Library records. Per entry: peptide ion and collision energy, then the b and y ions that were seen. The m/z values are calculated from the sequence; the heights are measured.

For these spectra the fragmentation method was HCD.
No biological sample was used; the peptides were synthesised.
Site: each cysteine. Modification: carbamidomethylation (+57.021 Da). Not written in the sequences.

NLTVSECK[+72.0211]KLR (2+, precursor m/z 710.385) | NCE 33
- 175.119 <23> <y1>
- 228.134 <100> <b2>
- 288.203 <3> <y2>
- 329.182 <34> <b3>
- 515.282 <4> <b5>
- 1004.472 <6> <b8>

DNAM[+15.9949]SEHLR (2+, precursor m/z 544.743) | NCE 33
- 175.119 <26> <y1>
- 230.077 <77> <b2>
- 288.203 <1> <y2>
- 301.114 <11> <b3>
- 394.690 <4> <y6 2+>
- 788.372 <100> <y6>
- 859.409 <17> <y7>
- 973.452 <1> <y8>

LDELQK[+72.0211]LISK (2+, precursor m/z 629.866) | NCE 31
- 147.113 <50> <y1>
- 229.118 <100> <b2>
- 234.145 <76> <y2>
- 330.718 <1> <y5 2+>
- 347.229 <46> <y3>
- 358.161 <57> <b3>
- 394.747 <2> <y6 2+>
- 400.213 <5> <b6 2+>
- 460.313 <11> <y4>
- 471.245 <16> <b4>
- 556.814 <2> <b9 2+>
- 599.304 <2> <b5>
- 660.429 <54> <y5>
- 788.488 <50> <y6>
- 799.420 <30> <b6>
- 901.572 <47> <y7>
- 912.504 <7> <b7>
- 1030.614 <37> <y8>
- 1145.641 <37> <y9>

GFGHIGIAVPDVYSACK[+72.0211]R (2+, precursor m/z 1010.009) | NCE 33
- 175.119 <24> <y1>
- 205.097 <3> <b2>
- 375.235 <7> <y2>
- 399.178 <100> <b4>
- 512.262 <54> <b5>
- 569.283 <40> <b6>
- 682.367 <29> <b7>
- 753.404 <30> <b8>
- 852.473 <24> <b9>
- 907.965 <2> <y16 2+>
- 1507.757 <21> <y13>

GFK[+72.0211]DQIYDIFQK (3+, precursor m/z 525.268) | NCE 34
- 147.113 <17> <y1>
- 205.097 <12> <b2>
- 268.166 <5> <y4 2+>
- 275.171 <35> <y2>
- 324.653 <4> <b5 2+>
- 405.213 <89> <b3>
- 422.240 <75> <y3>
- 520.240 <40> <b4>
- 535.324 <54> <y4>
- 648.299 <44> <b5>
- 650.351 <97> <y5>
- 761.383 <10> <b6>
- 813.414 <100> <y6>

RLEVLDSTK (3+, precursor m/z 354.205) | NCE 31
- 147.113 <22> <y1>
- 200.121 <2> <b3 2+>
- 225.613 <1> <y4 2+>
- 248.160 <12> <y2>
- 270.192 <14> <b2>
- 282.155 <5> <y5 2+>
- 331.690 <1> <y6 2+>
- 335.193 <22> <y3>
- 399.235 <84> <b3>
- 450.219 <87> <y4>
- 498.303 <100> <b4>
- 563.304 <37> <y5>
- 611.388 <7> <b5>
- 662.372 <3> <y6>
- 726.414 <1> <b6>

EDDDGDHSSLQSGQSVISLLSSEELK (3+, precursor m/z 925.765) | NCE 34
- 147.113 <10> <y1>
- 245.077 <3> <b2>
- 260.197 <17> <y2>
- 360.104 <2> <b3>
- 389.239 <12> <y3>
- 475.131 <3> <b4>
- 518.282 <9> <y4>
- 600.226 <6> <b11 2+>
- 605.314 <29> <y5>
- 643.742 <6> <b12 2+>
- 647.179 <2> <b6>
- 672.253 <4> <b13 2+>
- 692.346 <66> <y6>
- 736.282 <5> <b14 2+>
- 779.798 <9> <b15 2+>
- 784.238 <10> <b7>
- 805.430 <56> <y7>
- 871.270 <8> <b8>
- 918.514 <32> <y8>
- 958.302 <12> <b9>
- 1005.546 <100> <y9>
- 1071.386 <28> <b10>
- 1118.630 <82> <y10>
- 1199.445 <46> <b11>
- 1217.699 <16> <y11>
- 1286.477 <13> <b12>
- 1304.731 <21> <y12>
- 1343.498 <15> <b13>
- 1432.789 <3> <y13>
- 1471.557 <6> <b14>
- 1558.589 <3> <b15>
- 1657.657 <2> <b16>

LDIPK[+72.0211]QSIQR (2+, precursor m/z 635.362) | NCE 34
- 175.119 <13> <y1>
- 229.118 <18> <b2>
- 303.178 <4> <y2>
- 342.202 <1> <b3>
- 416.238 <3> <y6 2+>
- 416.262 <2> <y3>
- 464.764 <73> <y7 2+>
- 503.294 <10> <y4>
- 521.306 <5> <y8 2+>
- 631.352 <21> <y5>
- 831.468 <15> <y6>
- 928.521 <100> <y7>
- 1041.605 <4> <y8>
- 1156.632 <3> <y9>

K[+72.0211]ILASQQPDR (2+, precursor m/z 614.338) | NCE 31
- 175.119 <63> <y1>
- 290.146 <1> <y2>
- 314.207 <36> <b2>
- 387.199 <18> <y3>
- 427.292 <20> <b3>
- 457.738 <1> <y8 2+>
- 498.329 <2> <b4>
- 515.257 <14> <y4>
- 643.316 <4> <y5>
- 730.348 <24> <y6>
- 801.385 <43> <y7>
- 914.469 <100> <y8>
- 1027.553 <14> <y9>

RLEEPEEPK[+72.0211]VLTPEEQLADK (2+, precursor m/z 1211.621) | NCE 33
- 147.113 <27> <y1>
- 262.140 <38> <y2>
- 333.177 <57> <y3>
- 399.235 <18> <b3>
- 446.261 <39> <y4>
- 528.278 <42> <b4>
- 574.320 <21> <y5>
- 640.330 <9> <b10 2+>
- 703.362 <24> <y6>
- 754.373 <28> <b6>
- 883.416 <100> <b7>
- 929.457 <73> <y8>
- 1030.505 <25> <y9>
- 1143.589 <12> <y10>
- 1180.584 <39> <b9>
- 1279.653 <49> <b10>
- 1392.737 <51> <b11>
- 1493.785 <90> <b12>
- 1539.826 <15> <y13>
- 1719.880 <11> <b14>
- 1848.923 <18> <b15>

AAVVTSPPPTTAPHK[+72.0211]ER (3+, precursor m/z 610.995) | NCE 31
- 143.081 <13> <b2>
- 175.119 <7> <y1>
- 242.150 <45> <b3>
- 304.162 <1> <y2>
- 321.172 <1> <y4 2+>
- 341.218 <11> <b4>
- 369.698 <3> <y5 2+>
- 405.217 <1> <y6 2+>
- 442.266 <3> <b5>
- 455.741 <1> <y7 2+>
- 504.278 <1> <y3>
- 506.265 <1> <y8 2+>
- 529.298 <1> <b6>
- 554.791 <10> <y9 2+>
- 603.317 <49> <y10 2+>
- 626.351 <1> <b7>
- 641.337 <1> <y4>
- 651.844 <100> <y11 2+>
- 664.354 <1> <b14 2+>
- 695.360 <2> <y12 2+>
- 738.389 <12> <y5>
- 745.884 <2> <y13 2+>
- 764.412 <1> <b15 2+>
- 795.418 <1> <y14 2+>
- 809.426 <5> <y6>
- 910.474 <2> <y7>
- 1011.522 <3> <y8>
- 1022.552 <1> <b11>
- 1108.575 <22> <y9>
- 1205.627 <19> <y10>
- 1302.680 <1> <y11>